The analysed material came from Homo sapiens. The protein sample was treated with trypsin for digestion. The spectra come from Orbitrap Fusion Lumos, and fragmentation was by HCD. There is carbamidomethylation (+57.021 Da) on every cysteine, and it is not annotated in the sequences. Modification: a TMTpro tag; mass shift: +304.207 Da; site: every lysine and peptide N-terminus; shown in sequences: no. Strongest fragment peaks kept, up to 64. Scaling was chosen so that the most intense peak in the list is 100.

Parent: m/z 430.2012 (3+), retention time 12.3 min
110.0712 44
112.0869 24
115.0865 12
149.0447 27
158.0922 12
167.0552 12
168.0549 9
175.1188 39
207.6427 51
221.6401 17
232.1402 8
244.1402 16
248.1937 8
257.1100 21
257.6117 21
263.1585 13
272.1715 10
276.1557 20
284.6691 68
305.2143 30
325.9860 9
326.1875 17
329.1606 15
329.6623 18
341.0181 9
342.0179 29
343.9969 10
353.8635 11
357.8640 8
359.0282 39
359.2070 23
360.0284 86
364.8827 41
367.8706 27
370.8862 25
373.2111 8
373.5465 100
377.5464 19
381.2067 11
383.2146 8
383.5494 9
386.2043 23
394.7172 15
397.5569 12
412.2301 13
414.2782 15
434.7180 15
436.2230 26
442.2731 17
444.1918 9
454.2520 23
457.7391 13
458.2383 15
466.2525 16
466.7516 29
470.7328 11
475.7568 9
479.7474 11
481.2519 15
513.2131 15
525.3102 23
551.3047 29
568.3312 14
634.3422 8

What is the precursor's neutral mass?
Taking the proton mass 1.00728 off the m/z and then multiplying by 3 gives 1287.582 Da.

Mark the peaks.
110.0712 H immonium
112.0869 R-NH3 immonium
158.0922 y1-NH3
175.1188 y1
221.6401 b1(2+)
244.1402 y2-H3PO4
263.1585 b2-H3PO4(2+)
284.6691 y5-H3PO4(2+)
305.2143 cleaved tag
414.2782 a1
442.2731 b1
525.3102 b2-H3PO4
568.3312 y5-H3PO4

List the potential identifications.
HT[+79.9663]PARS[+79.9663]R
Match probability: 0.98

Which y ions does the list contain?
y1.